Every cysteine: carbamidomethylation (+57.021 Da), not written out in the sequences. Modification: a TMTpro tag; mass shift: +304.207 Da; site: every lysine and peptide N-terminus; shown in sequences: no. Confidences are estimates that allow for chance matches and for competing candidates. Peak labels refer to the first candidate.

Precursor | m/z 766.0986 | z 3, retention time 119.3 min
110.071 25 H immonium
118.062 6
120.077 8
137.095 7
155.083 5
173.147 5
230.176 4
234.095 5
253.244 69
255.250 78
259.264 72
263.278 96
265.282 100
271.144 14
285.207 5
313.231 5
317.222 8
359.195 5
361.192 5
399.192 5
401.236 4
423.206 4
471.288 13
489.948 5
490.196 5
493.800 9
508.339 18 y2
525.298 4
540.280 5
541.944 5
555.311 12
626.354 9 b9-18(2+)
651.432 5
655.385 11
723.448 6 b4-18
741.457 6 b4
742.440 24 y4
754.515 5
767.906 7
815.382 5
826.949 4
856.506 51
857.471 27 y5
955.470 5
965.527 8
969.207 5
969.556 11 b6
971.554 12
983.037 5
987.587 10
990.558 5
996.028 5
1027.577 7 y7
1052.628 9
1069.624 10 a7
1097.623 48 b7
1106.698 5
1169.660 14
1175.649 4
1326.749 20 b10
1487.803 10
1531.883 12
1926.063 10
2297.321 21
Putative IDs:
1) IHSVDLQATGLDSFGK [99%]
Theoretical neutral mass: 2295.2720 Da; Error: +0.9 ppm; Matched intensity: 21%; Cleavages seen: 8 of 15; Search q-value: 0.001; Neutral mass: 2295.274 Da; Residues the ladder does not order: I1-V4, D5-L6, A8-T9, S13-F14, G15-K16

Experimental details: The specimen is from Cricetulus griseus. The sample: run type: fraction series; strain: CHO-K1 GS; material: cells; extract: tryptic peptides, high pH reversed-phase fraction; fraction: fraction 3. Protein digestion was performed with trypsin. The instrument was timsTOF Pro.